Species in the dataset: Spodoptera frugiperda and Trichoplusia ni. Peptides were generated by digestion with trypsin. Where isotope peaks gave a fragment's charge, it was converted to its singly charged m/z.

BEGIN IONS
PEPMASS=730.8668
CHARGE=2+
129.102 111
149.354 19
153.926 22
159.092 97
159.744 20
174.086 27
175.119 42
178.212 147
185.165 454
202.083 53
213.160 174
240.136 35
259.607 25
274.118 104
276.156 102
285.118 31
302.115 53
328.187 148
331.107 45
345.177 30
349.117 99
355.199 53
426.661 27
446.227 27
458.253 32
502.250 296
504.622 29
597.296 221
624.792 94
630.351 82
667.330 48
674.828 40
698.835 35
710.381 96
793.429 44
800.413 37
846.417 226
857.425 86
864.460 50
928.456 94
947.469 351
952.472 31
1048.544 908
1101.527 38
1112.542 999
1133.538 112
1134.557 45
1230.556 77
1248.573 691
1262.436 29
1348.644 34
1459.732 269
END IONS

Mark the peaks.
159.092: imm W; 185.165: a2; 213.160: b2; 274.118: DW-CO internal; 276.156: y2; 302.115: DW internal; 328.187: b3; 345.177: SEK internal; 355.199: EKP internal; 446.227: TSEK internal; 502.250: y4; 597.296: b5-H2O; 624.792: y10 2+; 630.351: y5; 846.417: y7; 947.469: y8; 1133.538: y9; 1230.556: y10-H2O; 1248.573: y10

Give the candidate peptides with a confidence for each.
IVDWTSEKPEKE
Assignment confidence: confident

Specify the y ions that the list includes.
y2, y4, y5, y7, y8, y9 and y10.